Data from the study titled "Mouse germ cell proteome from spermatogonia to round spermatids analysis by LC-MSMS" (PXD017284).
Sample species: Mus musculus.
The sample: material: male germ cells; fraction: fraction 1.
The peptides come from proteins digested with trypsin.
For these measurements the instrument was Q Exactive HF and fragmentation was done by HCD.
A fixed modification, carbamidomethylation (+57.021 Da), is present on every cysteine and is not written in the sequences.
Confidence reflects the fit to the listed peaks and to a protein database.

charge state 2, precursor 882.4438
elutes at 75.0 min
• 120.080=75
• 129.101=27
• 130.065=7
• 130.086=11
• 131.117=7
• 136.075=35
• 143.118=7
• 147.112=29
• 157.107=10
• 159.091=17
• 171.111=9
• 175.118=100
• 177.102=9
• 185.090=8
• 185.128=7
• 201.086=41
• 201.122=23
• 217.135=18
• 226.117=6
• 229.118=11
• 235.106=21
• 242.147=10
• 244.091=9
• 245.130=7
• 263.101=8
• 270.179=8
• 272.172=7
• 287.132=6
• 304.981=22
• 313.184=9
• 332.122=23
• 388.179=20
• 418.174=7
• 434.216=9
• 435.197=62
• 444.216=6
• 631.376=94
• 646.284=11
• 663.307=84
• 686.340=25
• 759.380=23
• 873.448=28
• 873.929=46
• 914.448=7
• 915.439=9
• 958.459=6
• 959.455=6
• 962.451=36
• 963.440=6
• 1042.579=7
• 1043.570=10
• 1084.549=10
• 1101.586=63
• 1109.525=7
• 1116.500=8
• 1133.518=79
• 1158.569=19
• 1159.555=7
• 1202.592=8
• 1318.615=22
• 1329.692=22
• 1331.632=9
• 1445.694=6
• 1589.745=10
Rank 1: RYDLDQGLGDLLTER, 0.90
Modifications: none | Molecular formula: C75H122N22O27 | Calculated monoisotopic mass: 1762.8850 Da | Precursor mass error: -6.8 ppm | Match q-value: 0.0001 | Source protein: E3 ubiquitin-protein ligase BRE1A (Rnf20, Q5DTM8) | Location: 110-124 | Protein's organism: Mus musculus | Stretches of unproven order: R1-D3, L4-D5, Q6-D10, L11-E14
Peak identities:
175.118 y1
631.376 y5
663.307 b5
1133.518 b10
1101.586 y10
435.197 b3
873.929 parent-NH3 2+
136.075 imm. Y
873.448 parent-H2O 2+
201.122 int(DL-CO)
1329.692 y12
388.179 y3-NH3
229.118 int(DL)
646.284 b5-NH3
157.107 y1-H2O
171.111 int(GL)
244.091 int(DQ)
1116.500 b10-NH3
143.118 int(GL-CO)
418.174 b3-NH3
287.132 y2-NH3